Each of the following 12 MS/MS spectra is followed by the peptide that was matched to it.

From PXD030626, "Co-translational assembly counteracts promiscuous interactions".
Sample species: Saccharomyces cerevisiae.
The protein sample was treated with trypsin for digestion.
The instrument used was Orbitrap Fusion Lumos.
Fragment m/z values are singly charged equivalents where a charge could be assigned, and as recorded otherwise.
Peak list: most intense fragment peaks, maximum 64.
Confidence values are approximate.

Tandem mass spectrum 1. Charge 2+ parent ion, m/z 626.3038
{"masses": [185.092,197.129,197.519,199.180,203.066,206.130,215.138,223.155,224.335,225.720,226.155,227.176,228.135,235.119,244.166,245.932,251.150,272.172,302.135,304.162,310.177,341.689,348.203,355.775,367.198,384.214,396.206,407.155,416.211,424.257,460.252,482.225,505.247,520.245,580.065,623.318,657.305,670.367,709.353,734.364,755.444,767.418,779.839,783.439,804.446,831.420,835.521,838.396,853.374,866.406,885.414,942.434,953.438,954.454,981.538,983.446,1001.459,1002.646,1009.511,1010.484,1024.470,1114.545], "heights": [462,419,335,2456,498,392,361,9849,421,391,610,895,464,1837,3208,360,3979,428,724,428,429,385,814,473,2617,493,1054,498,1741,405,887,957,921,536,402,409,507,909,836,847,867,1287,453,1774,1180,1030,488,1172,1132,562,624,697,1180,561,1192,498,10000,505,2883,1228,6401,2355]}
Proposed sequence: HIYENIDGYK
Probability correct: 0.99
PTMs: none
Elemental formula: C57H82N14O18
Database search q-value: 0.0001
Stretches of unproven order: Y9-K10
Explained peaks: [(223.155, "a(2)"), (228.135, "int NI"), (251.150, "b(2)"), (310.177, "y(2)"), (367.198, "y(3)"), (396.206, "b(3)-H2O"), (407.155, "int YEN"), (482.225, "y(4)"), (520.245, "int IYEN"), (657.305, "b(5)"), (709.353, "y(6)"), (838.396, "y(7)"), (885.414, "b(7)"), (942.434, "b(8)"), (983.446, "y(8)-H2O"), (1001.459, "y(8)"), (1114.545, "y(9)")]

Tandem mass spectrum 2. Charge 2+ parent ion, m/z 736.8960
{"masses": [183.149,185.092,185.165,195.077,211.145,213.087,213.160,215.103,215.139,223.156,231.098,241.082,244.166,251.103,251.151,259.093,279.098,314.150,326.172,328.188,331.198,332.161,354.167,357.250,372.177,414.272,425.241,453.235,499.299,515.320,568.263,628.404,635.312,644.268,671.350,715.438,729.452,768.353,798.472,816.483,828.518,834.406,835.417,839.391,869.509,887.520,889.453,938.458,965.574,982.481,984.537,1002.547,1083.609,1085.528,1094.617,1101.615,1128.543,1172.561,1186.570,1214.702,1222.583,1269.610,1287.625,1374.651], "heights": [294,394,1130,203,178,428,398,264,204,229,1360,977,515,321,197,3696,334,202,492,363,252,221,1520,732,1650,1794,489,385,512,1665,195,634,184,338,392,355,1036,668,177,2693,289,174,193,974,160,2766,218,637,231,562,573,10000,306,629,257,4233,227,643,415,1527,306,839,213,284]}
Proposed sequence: EELVDASTLTGPIK
Probability correct: 0.99
PTMs: none
Elemental formula: C64H109N15O24
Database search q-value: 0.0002
Stretches of unproven order: P12-K14
Explained peaks: [(183.149, "int PI-CO"), (185.165, "int LV-CO"), (211.145, "int PI"), (213.160, "int LV"), (215.103, "int VD"), (215.139, "int TL"), (231.098, "a(2)"), (241.082, "b(2)-H2O"), (259.093, "b(2)"), (328.188, "int LVD"), (354.167, "b(3)-H2O"), (357.250, "y(3)"), (372.177, "b(3)"), (414.272, "y(4)"), (453.235, "b(4)-H2O"), (515.320, "y(5)"), (568.263, "b(5)-H2O"), (628.404, "y(6)"), (729.452, "y(7)"), (798.472, "y(8)-H2O"), (816.483, "y(8)"), (869.509, "y(9)-H2O"), (887.520, "y(9)"), (984.537, "y(10)-H2O"), (1002.547, "y(10)"), (1083.609, "y(11)-H2O"), (1101.615, "y(11)"), (1214.702, "y(12)")]

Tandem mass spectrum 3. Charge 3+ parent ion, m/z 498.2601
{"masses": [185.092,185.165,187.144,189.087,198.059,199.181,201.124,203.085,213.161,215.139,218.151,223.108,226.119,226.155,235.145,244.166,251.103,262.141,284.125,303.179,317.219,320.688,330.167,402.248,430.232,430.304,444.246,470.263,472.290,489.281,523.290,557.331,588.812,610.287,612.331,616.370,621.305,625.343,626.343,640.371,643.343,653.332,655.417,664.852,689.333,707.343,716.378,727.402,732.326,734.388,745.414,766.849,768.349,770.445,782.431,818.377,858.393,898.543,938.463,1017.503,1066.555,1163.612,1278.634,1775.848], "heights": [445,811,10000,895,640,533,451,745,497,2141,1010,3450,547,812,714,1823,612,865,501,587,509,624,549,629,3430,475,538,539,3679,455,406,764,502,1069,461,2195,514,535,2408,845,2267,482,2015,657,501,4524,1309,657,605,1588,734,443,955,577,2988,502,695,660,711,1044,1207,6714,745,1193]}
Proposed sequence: TLDPKEEHLPADK
Probability correct: 0.99
PTMs: none
Elemental formula: C65H105N17O23
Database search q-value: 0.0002
Stretches of unproven order: T1-L2, E6-L9, P10-A11, D12-K13
Explained peaks: [(187.144, "a(2)"), (215.139, "b(2)"), (262.141, "y(2)"), (284.125, "int PAD"), (330.167, "b(3)"), (430.232, "y(4)"), (621.305, "int PKEEH"), (734.388, "int PKEEHL"), (938.463, "y(8)"), (1066.555, "y(9)"), (1163.612, "y(10)"), (1278.634, "y(11)")]

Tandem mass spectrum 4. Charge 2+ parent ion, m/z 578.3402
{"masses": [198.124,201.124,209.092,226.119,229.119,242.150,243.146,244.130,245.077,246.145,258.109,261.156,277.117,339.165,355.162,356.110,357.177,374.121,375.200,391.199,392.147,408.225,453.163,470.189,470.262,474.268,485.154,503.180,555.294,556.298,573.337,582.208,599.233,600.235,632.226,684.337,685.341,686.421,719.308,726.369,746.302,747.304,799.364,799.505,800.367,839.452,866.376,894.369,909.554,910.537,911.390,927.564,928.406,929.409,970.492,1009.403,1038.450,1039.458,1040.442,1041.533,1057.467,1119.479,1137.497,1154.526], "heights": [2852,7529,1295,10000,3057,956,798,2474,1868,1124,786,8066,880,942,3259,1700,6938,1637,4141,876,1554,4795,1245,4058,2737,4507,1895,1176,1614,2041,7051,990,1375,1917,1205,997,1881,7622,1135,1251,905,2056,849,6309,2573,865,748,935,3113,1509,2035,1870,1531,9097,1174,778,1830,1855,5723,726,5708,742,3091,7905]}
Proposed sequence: DLQLIVVNNK
Probability correct: 0.99
PTMs: none
Elemental formula: C51H90N14O16
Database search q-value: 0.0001
Stretches of unproven order: D1-L2, N9-K10
Explained peaks: [(201.124, "a(2)"), (229.119, "b(2)"), (243.146, "y(2)-H2O"), (244.130, "y(2)-NH3"), (261.156, "y(2)"), (339.165, "b(3)-H2O"), (357.177, "b(3)"), (375.200, "y(3)"), (470.262, "b(4)"), (474.268, "y(4)"), (573.337, "y(5)"), (686.421, "y(6)"), (799.505, "y(7)"), (910.537, "y(8)-NH3"), (927.564, "y(8)")]

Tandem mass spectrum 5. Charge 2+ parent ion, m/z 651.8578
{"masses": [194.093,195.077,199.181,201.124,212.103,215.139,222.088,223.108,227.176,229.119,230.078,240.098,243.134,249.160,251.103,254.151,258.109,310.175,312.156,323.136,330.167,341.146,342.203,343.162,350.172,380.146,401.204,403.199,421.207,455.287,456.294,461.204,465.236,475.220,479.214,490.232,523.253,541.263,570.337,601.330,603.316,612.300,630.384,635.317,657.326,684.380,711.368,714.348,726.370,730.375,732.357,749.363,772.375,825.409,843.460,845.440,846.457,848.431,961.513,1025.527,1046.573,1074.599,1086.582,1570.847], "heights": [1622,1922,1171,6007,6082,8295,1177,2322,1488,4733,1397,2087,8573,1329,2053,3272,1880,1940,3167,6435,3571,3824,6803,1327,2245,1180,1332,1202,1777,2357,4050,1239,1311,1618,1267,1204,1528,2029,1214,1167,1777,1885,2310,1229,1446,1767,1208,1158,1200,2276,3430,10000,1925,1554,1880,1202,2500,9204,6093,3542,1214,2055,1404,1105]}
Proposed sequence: DILLVVSQMER
Probability correct: 0.90
PTMs: none
Elemental formula: C56H99N15O18S
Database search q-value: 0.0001
Stretches of unproven order: D1-I2, V6-R11
Explained peaks: [(201.124, "a(2)"), (229.119, "b(2)"), (342.203, "b(3)"), (455.287, "b(4)"), (749.363, "y(6)"), (848.431, "y(7)"), (961.513, "y(8)"), (1074.599, "y(9)")]

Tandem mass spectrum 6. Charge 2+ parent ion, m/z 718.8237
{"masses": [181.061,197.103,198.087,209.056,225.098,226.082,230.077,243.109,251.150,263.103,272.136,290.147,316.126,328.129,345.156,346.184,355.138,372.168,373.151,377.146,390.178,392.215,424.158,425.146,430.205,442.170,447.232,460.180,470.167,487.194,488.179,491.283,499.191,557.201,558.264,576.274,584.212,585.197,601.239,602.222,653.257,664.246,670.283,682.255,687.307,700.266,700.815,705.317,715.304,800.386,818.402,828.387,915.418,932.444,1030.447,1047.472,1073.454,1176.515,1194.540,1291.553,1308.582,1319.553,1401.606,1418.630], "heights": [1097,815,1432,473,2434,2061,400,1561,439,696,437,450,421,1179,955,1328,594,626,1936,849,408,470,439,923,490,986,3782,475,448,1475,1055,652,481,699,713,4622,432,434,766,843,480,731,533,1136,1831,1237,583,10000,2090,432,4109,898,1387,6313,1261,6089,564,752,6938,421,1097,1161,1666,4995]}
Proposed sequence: QNFDNIEETGNR
Probability correct: 0.99
PTMs: none
Elemental formula: C58H89N19O24
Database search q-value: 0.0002
Stretches of unproven order: G10-R12
Explained peaks: [(225.098, "b(2)-H2O"), (226.082, "b(2)-NH3"), (230.077, "int DN"), (243.109, "b(2)"), (263.103, "int FD"), (272.136, "y(2)-NH3"), (346.184, "y(3)"), (372.168, "b(3)-H2O"), (373.151, "b(3)-NH3"), (377.146, "int NFD"), (390.178, "b(3)"), (430.205, "y(4)-NH3"), (447.232, "y(4)"), (487.194, "b(4)-H2O"), (488.179, "b(4)-NH3"), (558.264, "y(5)-H2O"), (576.274, "y(5)"), (601.239, "b(5)-H2O"), (602.222, "b(5)-NH3"), (687.307, "y(6)-H2O"), (705.317, "y(6)"), (715.304, "b(6)-NH3"), (800.386, "y(7)-H2O"), (818.402, "y(7)"), (915.418, "y(8)-NH3"), (932.444, "y(8)"), (1030.447, "y(9)-NH3"), (1047.472, "y(9)"), (1073.454, "b(9)-H2O"), (1194.540, "y(10)"), (1291.553, "y(11)-NH3"), (1308.582, "y(11)")]

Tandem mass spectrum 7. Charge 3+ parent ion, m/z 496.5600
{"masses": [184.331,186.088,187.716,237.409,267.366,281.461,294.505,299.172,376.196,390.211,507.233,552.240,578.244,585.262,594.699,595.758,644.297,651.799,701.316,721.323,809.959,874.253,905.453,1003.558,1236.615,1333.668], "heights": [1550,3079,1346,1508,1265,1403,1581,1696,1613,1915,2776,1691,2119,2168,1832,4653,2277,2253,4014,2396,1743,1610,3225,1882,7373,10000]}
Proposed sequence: NALSGENTGHMSNR
Probability correct: 0.90
PTMs: none
Elemental formula: C57H94N22O23S
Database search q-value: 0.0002
Stretches of unproven order: N1-A2, S4-T8, S12-R14
Explained peaks: [(186.088, "b(2)"), (299.172, "b(3)"), (376.196, "y(3)"), (507.233, "y(4)"), (644.297, "y(5)"), (651.799, "y(12)²⁺"), (701.316, "y(6)")]

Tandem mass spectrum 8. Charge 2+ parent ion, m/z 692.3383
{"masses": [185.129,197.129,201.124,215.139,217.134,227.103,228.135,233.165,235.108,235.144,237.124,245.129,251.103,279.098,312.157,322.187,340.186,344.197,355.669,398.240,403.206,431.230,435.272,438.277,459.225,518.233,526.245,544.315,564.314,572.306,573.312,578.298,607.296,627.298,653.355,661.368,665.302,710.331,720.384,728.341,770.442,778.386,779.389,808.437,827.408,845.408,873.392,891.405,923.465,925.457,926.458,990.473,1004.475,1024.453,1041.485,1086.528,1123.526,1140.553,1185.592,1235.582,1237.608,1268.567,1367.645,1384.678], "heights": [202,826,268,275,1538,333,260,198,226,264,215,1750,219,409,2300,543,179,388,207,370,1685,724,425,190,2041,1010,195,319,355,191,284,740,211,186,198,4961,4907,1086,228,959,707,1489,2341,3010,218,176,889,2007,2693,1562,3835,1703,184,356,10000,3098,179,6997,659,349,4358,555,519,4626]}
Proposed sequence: FPVDFIFDNNR
Probability correct: 0.99
PTMs: none
Elemental formula: C65H90N16O18
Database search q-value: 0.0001
Stretches of unproven order: F1-P2, N9-R11
Explained peaks: [(217.134, "a(2)"), (245.129, "b(2)"), (344.197, "b(3)"), (403.206, "y(3)"), (431.230, "a(4)"), (459.225, "b(4)"), (518.233, "y(4)"), (665.302, "y(5)"), (778.386, "y(6)"), (925.457, "y(7)")]

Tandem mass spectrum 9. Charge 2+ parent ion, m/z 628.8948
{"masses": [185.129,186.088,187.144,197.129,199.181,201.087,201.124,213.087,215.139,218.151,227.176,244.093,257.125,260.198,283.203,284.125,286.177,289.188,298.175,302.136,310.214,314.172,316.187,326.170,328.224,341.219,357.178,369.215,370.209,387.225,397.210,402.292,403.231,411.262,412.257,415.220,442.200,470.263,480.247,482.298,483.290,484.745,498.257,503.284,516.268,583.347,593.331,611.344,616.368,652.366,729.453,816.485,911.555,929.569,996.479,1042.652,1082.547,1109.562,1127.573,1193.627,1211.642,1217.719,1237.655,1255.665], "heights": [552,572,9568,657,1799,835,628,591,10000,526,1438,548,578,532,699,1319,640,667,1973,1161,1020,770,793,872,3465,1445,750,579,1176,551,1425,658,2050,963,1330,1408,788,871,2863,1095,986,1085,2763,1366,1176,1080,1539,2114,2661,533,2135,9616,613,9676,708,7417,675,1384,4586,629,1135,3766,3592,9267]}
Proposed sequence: TLILSILNEIK
Probability correct: 0.99
PTMs: none
Elemental formula: C58H105N13O17
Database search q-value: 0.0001
Stretches of unproven order: T1-L2, N8-E9, I10-K11
Explained peaks: [(187.144, "a(2)"), (197.129, "b(2)-H2O"), (199.181, "int LI-CO"), (201.124, "int LS"), (215.139, "b(2)"), (227.176, "int LI"), (244.093, "int NE"), (260.198, "y(2)"), (310.214, "b(3)-H2O"), (328.224, "b(3)"), (341.219, "int ILN"), (357.178, "int LNE"), (470.263, "int ILNE"), (503.284, "y(4)"), (616.368, "y(5)"), (729.453, "y(6)"), (816.485, "y(7)"), (911.555, "y(8)-H2O"), (929.569, "y(8)"), (1042.652, "y(9)")]

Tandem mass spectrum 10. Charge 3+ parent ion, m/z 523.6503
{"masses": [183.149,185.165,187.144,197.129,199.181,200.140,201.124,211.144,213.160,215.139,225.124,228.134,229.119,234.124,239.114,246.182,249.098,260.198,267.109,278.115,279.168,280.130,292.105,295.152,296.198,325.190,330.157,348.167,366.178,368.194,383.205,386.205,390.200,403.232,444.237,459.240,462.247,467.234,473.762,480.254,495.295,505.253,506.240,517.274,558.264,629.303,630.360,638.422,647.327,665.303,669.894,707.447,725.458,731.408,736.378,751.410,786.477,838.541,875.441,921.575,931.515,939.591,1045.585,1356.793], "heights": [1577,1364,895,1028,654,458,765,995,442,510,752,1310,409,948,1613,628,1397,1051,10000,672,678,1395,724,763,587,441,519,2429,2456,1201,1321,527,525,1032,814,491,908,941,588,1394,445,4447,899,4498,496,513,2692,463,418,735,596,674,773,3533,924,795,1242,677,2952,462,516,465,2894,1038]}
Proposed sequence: IVKPTVSLTINLDR
Probability correct: 0.99
PTMs: none
Elemental formula: C70H125N19O21
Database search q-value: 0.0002
Stretches of unproven order: I1-V2, K3-V6, L12-R14
Explained peaks: [(185.165, "a(2)"), (211.144, "b(4)-NH3²⁺"), (213.160, "b(2)"), (386.205, "y(3)-NH3"), (403.232, "y(3)"), (517.274, "y(4)"), (630.360, "y(5)"), (638.422, "b(6)"), (669.894, "y(12)-H2O²⁺"), (707.447, "b(7)-H2O"), (725.458, "b(7)"), (731.408, "y(6)"), (838.541, "b(8)"), (921.575, "b(9)-H2O"), (939.591, "b(9)"), (1356.793, "y(12)")]

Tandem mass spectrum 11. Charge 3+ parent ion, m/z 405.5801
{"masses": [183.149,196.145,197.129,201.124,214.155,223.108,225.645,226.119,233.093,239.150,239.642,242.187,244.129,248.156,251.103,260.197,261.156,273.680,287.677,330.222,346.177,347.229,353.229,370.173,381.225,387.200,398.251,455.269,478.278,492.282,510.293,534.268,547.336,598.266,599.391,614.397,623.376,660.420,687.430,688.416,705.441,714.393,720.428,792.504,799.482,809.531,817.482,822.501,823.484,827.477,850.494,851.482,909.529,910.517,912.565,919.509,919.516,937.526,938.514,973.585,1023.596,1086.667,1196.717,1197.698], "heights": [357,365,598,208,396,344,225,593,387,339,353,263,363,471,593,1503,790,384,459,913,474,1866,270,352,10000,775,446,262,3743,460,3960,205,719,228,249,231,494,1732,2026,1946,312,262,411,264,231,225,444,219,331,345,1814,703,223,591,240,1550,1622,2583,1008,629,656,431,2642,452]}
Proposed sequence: QIRPPIYSLK
Probability correct: 0.99
PTMs: none
Elemental formula: C57H95N15O14
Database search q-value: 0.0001
Stretches of unproven order: L9-K10
Explained peaks: [(201.124, "int SL"), (214.155, "a(2)"), (223.108, "int YS-CO"), (233.093, "int YS-H2O"), (239.150, "b(4)-H2O²⁺"), (239.642, "b(4)-NH3²⁺"), (242.187, "y(2)-H2O"), (248.156, "b(4)²⁺"), (251.103, "int YS"), (260.197, "y(2)"), (287.677, "b(5)-H2O²⁺"), (347.229, "y(3)"), (381.225, "b(3)-NH3"), (398.251, "b(3)"), (492.282, "y(4)-H2O"), (510.293, "y(4)"), (623.376, "y(5)"), (687.430, "b(6)-H2O"), (688.416, "b(6)-NH3"), (705.441, "b(6)"), (720.428, "y(6)"), (817.482, "y(7)"), (850.494, "b(7)-H2O"), (851.482, "b(7)-NH3"), (937.526, "b(8)-H2O"), (938.514, "b(8)-NH3"), (973.585, "y(8)"), (1086.667, "y(9)")]

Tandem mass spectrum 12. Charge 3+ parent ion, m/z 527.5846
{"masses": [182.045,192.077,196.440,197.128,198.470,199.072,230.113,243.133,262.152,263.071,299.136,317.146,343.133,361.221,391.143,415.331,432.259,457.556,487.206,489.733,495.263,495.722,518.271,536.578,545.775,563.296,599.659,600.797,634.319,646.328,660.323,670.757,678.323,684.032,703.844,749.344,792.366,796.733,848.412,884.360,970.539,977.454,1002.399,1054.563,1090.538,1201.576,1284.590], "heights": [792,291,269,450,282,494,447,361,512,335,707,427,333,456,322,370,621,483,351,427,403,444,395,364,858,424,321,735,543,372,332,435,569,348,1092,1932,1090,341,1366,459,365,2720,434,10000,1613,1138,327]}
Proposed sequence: SSSTQIEVDDESKR
Probability correct: 0.98
PTMs: none
Elemental formula: C62H105N19O29
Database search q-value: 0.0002
Stretches of unproven order: T4-Q5, D10-R14
Explained peaks: [(299.136, "int STQ-H2O"), (317.146, "int STQ"), (545.775, "y(9)²⁺"), (600.797, "y(10)-H2O²⁺"), (634.319, "y(5)"), (660.323, "y(11)²⁺"), (703.844, "y(12)²⁺"), (749.344, "y(6)"), (848.412, "y(7)"), (977.454, "y(8)"), (1090.538, "y(9)"), (1201.576, "y(10)-NH3")]